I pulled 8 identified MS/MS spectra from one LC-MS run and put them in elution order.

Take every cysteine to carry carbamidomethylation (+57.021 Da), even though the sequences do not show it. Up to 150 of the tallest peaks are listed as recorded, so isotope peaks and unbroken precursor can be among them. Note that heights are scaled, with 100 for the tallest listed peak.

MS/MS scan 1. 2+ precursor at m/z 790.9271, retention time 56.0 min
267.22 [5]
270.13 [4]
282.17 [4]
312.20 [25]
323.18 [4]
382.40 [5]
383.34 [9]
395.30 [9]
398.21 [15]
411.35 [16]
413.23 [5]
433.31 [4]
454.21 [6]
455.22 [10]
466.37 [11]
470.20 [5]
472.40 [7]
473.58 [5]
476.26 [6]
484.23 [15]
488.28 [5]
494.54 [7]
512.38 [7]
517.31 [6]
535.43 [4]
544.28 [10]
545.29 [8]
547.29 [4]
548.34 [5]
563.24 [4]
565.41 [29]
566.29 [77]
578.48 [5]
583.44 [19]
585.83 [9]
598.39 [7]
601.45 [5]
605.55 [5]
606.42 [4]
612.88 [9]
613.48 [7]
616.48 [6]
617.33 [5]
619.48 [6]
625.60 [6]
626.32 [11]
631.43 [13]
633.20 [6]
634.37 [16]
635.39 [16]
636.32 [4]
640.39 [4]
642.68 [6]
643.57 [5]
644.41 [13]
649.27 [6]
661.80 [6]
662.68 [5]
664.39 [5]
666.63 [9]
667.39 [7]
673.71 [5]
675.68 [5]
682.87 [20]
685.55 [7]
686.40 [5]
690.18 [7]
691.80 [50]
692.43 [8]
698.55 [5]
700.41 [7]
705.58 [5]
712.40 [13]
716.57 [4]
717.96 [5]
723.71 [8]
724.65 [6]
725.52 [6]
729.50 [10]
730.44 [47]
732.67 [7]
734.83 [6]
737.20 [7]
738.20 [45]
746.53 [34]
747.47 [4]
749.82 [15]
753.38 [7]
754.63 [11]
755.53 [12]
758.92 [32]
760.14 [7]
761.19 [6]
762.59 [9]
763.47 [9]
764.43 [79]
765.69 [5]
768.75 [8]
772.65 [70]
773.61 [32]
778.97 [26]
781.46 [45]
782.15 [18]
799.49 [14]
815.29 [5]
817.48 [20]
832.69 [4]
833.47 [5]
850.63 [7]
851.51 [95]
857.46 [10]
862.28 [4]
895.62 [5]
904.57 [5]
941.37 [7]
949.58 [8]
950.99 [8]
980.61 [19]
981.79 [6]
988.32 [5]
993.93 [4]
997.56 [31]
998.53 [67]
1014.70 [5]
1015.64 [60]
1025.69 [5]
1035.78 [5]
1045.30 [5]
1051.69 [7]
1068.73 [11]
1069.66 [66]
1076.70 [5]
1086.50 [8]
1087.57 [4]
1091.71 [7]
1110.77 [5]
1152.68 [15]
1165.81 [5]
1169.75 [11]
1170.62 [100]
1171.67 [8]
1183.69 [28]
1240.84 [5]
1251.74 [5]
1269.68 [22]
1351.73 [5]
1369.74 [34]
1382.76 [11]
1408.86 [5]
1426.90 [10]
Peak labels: 312.20: b3, 323.18: y3-H2O, 383.34: a4, 398.21: y4, 411.35: b4, 512.38: b5, 548.34: y6-H2O, 565.41: b6-H2O, 566.29: y6, 583.44: b6, 585.83: y12(2+), 667.39: y7, 691.80: y14(2+), 712.40: b7-H2O, 730.44: b7, 764.43: y8, 781.46: precursor-H2O(2+), 799.49: b8-H2O, 817.48: b8, 833.47: y9-H2O, 851.51: y9, 997.56: b10-H2O, 998.53: y10, 1015.64: b10, 1069.66: y11, 1170.62: y12, 1171.67: y12+i, 1183.69: b12, 1240.84: b13, 1251.74: y13-H2O, 1269.68: y13, 1351.73: b14-H2O, 1369.74: b14, 1382.76: y14, 1408.86: b15-H2O, 1426.90: b15
Hits:
#1 VVLVTAM[Oxidation]SPTPAGEGK[Label:13C(6)15N(2)] [99%]
Theoretical neutral mass: 1579.8371 Da | Mass error: +1.6 ppm | Bonds covered: 13 of 15 | From protein: Formate--tetrahydrofolate ligase (fhs, A6QHR5)

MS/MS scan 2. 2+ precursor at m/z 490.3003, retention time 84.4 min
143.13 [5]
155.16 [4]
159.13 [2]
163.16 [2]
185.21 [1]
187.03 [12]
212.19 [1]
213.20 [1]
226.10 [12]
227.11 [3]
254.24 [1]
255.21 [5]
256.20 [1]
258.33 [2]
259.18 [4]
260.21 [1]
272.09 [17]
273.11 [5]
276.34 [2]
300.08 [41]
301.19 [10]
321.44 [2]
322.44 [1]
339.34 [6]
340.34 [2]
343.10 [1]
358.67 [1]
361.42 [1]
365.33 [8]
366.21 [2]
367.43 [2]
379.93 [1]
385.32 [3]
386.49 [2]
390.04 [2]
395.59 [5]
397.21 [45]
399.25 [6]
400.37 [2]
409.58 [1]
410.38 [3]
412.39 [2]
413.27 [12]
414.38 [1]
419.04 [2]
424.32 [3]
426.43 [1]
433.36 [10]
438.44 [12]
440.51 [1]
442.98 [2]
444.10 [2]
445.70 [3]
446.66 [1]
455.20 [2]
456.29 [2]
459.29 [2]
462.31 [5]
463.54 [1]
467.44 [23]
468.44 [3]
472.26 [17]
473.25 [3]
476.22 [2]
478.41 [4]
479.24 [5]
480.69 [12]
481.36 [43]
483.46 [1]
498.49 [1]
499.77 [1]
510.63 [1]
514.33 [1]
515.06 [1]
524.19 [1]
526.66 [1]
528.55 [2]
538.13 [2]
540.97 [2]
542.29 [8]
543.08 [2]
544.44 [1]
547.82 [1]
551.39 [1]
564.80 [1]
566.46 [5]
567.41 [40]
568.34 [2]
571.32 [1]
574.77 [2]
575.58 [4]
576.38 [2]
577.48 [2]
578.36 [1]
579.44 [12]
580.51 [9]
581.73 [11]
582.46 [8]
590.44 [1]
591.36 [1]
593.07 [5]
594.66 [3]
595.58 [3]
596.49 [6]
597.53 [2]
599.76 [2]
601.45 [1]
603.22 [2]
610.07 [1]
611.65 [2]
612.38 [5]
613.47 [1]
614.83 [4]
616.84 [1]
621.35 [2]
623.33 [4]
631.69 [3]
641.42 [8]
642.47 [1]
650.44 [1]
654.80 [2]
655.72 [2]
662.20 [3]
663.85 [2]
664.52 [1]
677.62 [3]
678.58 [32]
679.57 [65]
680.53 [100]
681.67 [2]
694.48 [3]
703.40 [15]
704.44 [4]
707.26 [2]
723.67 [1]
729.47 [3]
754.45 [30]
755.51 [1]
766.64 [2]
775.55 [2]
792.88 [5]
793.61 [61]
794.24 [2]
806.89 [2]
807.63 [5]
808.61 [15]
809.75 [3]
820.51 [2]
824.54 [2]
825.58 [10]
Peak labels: 155.16: y1, 159.13: a2, 187.03: b2, 226.10: y2, 272.09: a3, 300.08: b3, 339.34: y3, 397.21: y7(2+), 413.27: b4, 414.38: b4+i, 438.44: y4, 481.36: precursor-H2O(2+), 542.29: b5, 567.41: y5, 568.34: y5+i, 623.33: b6-H2O, 641.42: b6, 642.47: b6+i, 680.53: y6, 681.67: y6+i, 754.45: b7, 755.51: b7+i, 793.61: y7, 825.58: b8
Hits:
#1 GEILEVLAK[Label:13C(6)15N(2)] [99%]
Theoretical neutral mass: 978.5841 Da | Mass error: +2.0 ppm | Bonds covered: 7 of 8 | From protein: Arginine--tRNA ligase (argS, A6QER9)

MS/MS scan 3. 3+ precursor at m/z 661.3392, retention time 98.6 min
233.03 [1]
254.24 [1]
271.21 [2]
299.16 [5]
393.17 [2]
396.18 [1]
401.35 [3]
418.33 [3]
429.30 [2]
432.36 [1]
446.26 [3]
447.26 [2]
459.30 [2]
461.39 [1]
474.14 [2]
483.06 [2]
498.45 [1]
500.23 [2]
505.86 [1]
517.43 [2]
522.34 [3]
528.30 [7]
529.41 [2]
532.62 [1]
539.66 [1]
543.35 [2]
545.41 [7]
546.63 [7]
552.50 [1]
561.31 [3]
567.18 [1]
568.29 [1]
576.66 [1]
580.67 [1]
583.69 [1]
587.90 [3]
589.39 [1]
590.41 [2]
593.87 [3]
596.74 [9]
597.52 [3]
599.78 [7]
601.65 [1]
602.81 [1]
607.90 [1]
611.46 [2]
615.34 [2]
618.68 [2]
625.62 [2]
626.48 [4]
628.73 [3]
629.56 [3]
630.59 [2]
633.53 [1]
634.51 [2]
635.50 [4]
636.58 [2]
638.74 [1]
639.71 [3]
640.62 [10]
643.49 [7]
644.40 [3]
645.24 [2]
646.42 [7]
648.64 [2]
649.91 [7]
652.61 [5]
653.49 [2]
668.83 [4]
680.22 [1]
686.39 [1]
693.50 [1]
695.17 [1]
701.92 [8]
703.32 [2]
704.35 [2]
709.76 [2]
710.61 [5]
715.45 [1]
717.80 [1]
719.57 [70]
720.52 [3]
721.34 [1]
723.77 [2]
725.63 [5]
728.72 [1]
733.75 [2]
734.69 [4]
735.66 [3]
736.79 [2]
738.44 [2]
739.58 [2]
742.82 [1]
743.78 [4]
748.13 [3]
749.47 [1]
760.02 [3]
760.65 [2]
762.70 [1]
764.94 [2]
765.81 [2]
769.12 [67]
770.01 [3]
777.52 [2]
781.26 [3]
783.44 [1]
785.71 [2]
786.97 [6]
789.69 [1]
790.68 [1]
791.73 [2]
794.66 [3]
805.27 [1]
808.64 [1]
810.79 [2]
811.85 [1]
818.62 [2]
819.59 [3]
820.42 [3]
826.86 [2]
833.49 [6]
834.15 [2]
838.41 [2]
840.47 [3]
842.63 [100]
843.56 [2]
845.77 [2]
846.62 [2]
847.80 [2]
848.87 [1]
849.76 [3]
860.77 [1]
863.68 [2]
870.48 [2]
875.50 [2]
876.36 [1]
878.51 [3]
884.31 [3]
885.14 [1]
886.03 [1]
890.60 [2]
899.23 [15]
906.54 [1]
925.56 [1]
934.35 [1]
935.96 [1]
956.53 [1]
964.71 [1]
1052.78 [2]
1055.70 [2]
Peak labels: 299.16: b3, 446.26: b4, 522.34: y4, 545.41: b5, 596.74: y10(2+), 635.50: y5, 636.58: y5+i, 640.62: y11(2+), 646.42: b6, 703.32: b7, 719.57: y13(2+), 769.12: y14(2+), 842.63: y15(2+), 899.23: y16(2+)
Hits:
#1 ANIFVTGSPMTEVIEAHR[Label:13C(6)15N(4)] [99%]
Theoretical neutral mass: 1980.9967 Da | Mass error: -0.5 ppm | Bonds covered: 9 of 17 | From protein: Capsular polysaccharide synthesis enzyme CapG (capG, A0A0H3K5M7)

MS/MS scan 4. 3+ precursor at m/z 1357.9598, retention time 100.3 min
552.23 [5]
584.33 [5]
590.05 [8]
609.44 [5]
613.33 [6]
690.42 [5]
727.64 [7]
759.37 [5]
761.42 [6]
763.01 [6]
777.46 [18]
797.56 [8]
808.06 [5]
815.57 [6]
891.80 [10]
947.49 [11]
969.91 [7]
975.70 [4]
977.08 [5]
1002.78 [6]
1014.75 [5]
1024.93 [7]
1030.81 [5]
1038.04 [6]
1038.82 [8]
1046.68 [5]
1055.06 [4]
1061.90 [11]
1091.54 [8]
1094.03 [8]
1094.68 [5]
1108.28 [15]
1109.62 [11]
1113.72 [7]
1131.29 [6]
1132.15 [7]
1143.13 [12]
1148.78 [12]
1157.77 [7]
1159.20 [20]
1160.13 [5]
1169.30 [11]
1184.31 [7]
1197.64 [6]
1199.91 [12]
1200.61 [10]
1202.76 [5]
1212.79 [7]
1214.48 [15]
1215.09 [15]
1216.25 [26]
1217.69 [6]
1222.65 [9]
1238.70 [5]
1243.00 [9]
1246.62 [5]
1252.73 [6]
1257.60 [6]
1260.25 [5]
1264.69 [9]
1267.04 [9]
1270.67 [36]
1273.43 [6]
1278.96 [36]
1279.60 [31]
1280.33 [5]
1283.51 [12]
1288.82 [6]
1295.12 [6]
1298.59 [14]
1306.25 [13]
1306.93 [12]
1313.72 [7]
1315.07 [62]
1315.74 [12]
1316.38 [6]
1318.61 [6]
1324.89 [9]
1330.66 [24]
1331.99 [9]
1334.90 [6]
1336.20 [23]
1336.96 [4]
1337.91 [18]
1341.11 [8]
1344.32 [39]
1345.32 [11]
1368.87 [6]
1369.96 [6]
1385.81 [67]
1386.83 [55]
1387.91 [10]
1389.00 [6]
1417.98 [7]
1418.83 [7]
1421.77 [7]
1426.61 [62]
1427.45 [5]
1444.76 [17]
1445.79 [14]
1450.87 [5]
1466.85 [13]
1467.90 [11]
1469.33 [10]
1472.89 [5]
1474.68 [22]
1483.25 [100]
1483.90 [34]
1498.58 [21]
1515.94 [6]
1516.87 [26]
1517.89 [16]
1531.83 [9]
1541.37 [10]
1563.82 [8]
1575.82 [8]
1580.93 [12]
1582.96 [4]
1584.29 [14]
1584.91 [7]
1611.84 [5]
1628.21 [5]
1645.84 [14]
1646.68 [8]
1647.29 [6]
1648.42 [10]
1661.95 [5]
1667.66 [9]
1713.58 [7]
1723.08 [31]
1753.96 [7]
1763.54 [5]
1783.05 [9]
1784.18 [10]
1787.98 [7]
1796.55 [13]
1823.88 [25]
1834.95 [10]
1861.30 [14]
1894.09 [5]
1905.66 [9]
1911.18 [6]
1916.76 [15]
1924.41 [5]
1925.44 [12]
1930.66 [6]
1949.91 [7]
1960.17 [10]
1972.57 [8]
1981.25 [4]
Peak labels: 759.37: b6-H2O, 777.46: b6, 1046.68: y9, 1214.48: b20(2+), 1278.96: b21(2+), 1288.82: y12, 1315.07: y23(2+), 1344.32: b22(2+), 1385.81: y13, 1386.83: y13+i, 1426.61: y25(2+), 1444.76: b12, 1445.79: b12+i, 1516.87: y14, 1517.89: y14+i, 1645.84: y15, 1646.68: y15+i, 1648.42: y29(2+), 1783.05: y16, 1784.18: y16+i
Hits:
#1 TYYSDFESDIK[Label:13C(6)15N(2)]SPNTEIYQHEMPGGQYSNLSQQAK[Label:13C(6)15N(2)] [90%]
Theoretical neutral mass: 4070.8451 Da | Mass error: +3.1 ppm | Bonds covered: 9 of 34 | From protein: Pyruvate carboxylase (pycA, A0A0H3JRU9)

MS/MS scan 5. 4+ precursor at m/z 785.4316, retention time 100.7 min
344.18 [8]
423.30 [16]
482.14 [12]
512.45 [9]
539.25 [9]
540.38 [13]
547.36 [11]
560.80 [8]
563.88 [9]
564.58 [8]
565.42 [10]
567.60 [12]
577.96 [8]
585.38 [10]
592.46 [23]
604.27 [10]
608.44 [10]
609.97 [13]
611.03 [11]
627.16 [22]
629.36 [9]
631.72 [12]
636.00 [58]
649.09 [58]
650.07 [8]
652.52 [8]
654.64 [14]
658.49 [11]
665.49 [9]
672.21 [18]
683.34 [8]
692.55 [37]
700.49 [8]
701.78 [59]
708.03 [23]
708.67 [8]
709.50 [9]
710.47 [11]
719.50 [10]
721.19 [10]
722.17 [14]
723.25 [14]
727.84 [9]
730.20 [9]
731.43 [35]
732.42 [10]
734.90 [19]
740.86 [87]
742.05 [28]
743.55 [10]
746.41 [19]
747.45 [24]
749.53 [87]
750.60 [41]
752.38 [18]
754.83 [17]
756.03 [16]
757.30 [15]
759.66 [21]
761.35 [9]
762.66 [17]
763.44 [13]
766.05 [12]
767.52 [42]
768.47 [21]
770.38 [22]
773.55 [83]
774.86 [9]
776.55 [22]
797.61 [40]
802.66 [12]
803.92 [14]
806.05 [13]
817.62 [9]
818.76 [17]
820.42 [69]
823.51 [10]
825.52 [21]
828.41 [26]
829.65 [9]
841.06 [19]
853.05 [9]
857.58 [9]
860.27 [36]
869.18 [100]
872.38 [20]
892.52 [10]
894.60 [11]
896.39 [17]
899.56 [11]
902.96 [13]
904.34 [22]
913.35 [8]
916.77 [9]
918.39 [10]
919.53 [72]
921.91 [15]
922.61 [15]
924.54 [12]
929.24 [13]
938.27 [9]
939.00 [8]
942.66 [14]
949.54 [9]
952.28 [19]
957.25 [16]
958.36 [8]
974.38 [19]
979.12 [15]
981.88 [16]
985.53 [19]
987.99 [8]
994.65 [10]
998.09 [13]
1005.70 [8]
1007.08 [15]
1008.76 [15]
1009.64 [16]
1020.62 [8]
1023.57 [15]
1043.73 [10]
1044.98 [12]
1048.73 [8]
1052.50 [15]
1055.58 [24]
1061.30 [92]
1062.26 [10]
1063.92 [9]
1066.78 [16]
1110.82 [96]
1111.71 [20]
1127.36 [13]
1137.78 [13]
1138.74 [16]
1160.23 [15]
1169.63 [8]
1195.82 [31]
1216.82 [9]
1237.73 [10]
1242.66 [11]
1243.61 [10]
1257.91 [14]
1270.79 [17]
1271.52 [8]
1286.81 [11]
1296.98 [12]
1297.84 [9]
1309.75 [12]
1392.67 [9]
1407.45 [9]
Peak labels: 565.42: y5, 649.09: b13(2+), 652.52: y6, 701.78: y14(2+) or b21-H2O(3+), 740.86: b22(3+), 749.53: y7, 750.60: y7+i, 752.38: y15(2+), 797.61: b24(3+), 820.42: y8, 869.18: b17(2+), 919.53: y9, 1061.30: b21(2+), 1110.82: b22(2+), 1160.23: b23(2+), 1195.82: b24(2+), 1392.67: b28(2+)
Hits:
#1 ALVQIHHGGAQALPELTPDGDVVAPSPISLK[Label:13C(6)15N(2)] [90%]
Theoretical neutral mass: 3137.6964 Da | Mass error: +0.3 ppm | Bonds covered: 10 of 30 | From protein: NADH-dependent flavin oxidoreductase (NWMN_0826, A0A0H3KBS1)

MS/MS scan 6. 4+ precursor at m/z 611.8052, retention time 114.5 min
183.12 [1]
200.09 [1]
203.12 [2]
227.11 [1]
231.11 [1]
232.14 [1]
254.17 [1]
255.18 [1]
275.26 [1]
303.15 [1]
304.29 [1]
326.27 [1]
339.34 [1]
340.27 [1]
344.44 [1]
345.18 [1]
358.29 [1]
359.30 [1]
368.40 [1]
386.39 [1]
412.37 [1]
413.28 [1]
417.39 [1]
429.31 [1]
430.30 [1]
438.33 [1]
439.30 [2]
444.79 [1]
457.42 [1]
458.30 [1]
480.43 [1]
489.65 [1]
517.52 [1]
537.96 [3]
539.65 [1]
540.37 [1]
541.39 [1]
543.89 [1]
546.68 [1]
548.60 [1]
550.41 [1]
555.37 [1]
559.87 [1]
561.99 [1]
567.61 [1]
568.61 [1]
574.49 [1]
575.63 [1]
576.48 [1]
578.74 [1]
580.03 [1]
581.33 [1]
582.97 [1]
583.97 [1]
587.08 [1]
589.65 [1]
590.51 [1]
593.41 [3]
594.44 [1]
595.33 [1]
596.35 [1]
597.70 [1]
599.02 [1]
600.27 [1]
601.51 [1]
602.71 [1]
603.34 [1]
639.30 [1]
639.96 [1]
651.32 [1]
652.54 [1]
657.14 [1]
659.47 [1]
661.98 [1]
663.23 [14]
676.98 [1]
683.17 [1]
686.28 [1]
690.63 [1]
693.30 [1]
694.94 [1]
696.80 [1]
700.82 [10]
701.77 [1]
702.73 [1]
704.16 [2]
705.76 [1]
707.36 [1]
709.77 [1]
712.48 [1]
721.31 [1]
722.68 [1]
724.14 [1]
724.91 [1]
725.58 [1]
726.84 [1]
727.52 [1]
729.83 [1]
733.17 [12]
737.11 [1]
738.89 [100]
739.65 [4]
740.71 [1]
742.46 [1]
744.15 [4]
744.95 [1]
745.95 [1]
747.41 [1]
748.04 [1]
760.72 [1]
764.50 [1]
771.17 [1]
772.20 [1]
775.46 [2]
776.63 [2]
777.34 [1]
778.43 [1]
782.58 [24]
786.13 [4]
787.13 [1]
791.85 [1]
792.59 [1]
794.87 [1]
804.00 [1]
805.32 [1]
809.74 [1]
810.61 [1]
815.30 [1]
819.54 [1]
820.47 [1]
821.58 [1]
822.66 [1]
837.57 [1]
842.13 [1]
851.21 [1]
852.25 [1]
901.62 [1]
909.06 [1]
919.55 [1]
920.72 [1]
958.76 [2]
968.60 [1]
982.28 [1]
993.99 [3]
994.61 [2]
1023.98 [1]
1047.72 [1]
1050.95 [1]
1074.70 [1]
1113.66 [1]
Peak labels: 537.96: y8(2+), 663.23: y16(3+), 700.82: y17(3+), 733.17: y18-NH3(3+) or y18-H2O(3+), 738.89: y18(3+), 744.15: b7, 782.58: y12(2+) or y19(3+), 993.99: y16(2+), 994.61: b9
Hits:
#1 VMNLANTHLFNDDHYFIFPK[Label:13C(6)15N(2)] [90%]
Theoretical neutral mass: 2443.1874 Da | Mass error: +1.7 ppm | Bonds covered: 6 of 19 | From protein: Uncharacterized protein (NWMN_0641, A0A0H3KEX5)

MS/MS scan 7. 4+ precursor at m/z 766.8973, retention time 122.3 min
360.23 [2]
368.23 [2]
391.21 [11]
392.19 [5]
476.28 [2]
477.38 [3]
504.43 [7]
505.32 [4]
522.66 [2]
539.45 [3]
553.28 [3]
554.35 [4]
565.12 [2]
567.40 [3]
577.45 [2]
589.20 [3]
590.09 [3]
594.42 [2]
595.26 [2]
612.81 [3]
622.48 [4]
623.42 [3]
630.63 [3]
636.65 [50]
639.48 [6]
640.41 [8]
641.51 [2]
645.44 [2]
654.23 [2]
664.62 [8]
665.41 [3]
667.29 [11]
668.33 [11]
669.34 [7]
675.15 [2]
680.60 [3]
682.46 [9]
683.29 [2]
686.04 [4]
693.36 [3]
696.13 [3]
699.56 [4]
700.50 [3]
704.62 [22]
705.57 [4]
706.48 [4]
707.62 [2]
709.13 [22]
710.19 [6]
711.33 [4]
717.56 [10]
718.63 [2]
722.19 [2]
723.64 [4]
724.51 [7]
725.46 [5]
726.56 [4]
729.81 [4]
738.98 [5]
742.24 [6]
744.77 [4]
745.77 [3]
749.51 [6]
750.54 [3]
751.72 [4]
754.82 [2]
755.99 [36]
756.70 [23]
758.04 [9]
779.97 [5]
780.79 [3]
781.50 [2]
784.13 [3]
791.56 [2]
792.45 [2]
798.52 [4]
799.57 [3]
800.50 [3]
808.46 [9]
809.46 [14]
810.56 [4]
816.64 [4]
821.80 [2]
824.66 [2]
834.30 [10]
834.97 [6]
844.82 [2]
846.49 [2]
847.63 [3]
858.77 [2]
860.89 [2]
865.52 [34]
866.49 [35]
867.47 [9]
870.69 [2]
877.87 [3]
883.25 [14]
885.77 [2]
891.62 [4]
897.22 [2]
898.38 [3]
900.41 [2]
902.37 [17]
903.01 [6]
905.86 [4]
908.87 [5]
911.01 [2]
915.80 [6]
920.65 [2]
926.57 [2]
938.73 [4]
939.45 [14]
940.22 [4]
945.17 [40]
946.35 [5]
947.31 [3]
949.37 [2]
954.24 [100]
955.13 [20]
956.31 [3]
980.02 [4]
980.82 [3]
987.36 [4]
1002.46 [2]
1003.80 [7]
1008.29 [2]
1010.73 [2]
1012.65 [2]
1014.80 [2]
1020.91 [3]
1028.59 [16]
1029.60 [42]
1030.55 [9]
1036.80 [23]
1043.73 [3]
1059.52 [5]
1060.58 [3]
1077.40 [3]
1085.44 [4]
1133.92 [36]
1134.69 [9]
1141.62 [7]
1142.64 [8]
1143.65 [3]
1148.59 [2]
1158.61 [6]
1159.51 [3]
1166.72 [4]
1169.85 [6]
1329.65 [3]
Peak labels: 636.65: y17(3+), 704.62: y6, 705.57: y6+i, 717.56: y13-H2O(2+), 755.99: y20(3+), 834.30: y22(3+), 883.25: y23(3+), 902.37: y24(3+), 945.17: y25(3+) or y17-H2O(2+), 954.24: y17(2+), 1043.73: y9, 1059.52: b9, 1060.58: b9+i, 1133.92: y20(2+), 1158.61: b10, 1159.51: b10+i
Hits:
#1 TMQGFYAPYVPGWDTHGLPIEQALTK[Label:13C(6)15N(2)]K[Label:13C(6)15N(2)] [99%]
Theoretical neutral mass: 3063.5499 Da | Mass error: +3.3 ppm | Bonds covered: 8 of 26 | From protein: Isoleucine--tRNA ligase (ileS, A6QG93)

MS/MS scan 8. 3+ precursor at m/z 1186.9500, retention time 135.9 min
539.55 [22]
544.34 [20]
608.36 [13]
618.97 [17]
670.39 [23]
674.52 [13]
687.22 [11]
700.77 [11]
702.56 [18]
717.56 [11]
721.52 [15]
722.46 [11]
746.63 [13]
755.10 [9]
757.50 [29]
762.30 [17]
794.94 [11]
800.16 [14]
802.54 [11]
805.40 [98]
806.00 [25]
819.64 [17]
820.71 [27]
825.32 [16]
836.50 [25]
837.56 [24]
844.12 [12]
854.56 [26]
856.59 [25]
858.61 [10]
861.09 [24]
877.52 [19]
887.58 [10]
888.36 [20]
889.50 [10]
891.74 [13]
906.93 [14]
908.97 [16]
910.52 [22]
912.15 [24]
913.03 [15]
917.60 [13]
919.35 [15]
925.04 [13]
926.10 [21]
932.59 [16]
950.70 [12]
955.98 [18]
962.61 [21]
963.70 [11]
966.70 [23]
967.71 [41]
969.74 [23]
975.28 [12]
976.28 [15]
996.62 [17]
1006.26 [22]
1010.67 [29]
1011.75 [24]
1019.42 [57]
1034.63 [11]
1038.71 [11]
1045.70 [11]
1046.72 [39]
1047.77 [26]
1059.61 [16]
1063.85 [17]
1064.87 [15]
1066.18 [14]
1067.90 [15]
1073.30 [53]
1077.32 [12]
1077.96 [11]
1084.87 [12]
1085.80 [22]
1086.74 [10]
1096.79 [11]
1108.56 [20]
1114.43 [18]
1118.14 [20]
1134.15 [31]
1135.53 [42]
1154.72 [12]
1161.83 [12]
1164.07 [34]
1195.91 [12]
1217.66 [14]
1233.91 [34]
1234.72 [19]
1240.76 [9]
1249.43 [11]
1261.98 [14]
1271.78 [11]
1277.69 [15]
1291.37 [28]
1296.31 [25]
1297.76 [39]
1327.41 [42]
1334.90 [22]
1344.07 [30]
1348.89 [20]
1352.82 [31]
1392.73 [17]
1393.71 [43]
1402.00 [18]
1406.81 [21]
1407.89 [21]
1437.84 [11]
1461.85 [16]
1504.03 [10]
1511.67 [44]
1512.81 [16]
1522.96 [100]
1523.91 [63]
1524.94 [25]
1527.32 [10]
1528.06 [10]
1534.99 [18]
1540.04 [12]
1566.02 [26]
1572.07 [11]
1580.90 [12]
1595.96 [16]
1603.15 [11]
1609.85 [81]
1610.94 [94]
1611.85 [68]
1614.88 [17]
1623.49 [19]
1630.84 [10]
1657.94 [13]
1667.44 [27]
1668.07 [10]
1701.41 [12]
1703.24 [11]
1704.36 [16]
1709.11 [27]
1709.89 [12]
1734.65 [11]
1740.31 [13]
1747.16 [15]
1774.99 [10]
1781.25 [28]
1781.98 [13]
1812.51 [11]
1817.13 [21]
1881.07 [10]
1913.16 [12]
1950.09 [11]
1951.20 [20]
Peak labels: 539.55: y6, 670.39: y7, 757.50: y8, 856.59: y9, 926.10: b17(2+), 932.59: b8-H2O, 950.70: b8, 969.74: y10, 1019.42: b19(2+), 1045.70: b9-H2O, 1046.72: b9-NH3, 1047.77: b9-NH3+i, 1063.85: b9, 1064.87: b9+i, 1067.90: b20(2+), 1073.30: y31(3+), 1084.87: y11, 1135.53: y22(2+), 1233.91: b11, 1234.72: b11+i, 1522.96: y15, 1523.91: y15+i, 1609.85: y16, 1610.94: y16+i, 1667.44: b32(2+), 1703.24: b33(2+), 1709.11: y17, 1950.09: b18
Hits:
#1 QVDPNK[Label:13C(6)15N(2)]FLIGIGQTEMAVSPVNQDIVSMGANAAK[Label:13C(6)15N(2)] [90%]
Theoretical neutral mass: 3557.8193 Da | Mass error: +2.5 ppm | Bonds covered: 17 of 33 | From protein: 3-hydroxy-3-methylglutaryl coenzyme A synthase (mvaS, A0A0H3KAI2)

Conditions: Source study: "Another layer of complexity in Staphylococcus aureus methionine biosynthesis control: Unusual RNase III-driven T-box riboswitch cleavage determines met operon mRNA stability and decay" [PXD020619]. The origin of the sample is Staphylococcus aureus subsp. aureus str. Newman. The protease used was trypsin. Fragmented using CID. The fragment scans are low resolution (about ±0.5 m/z).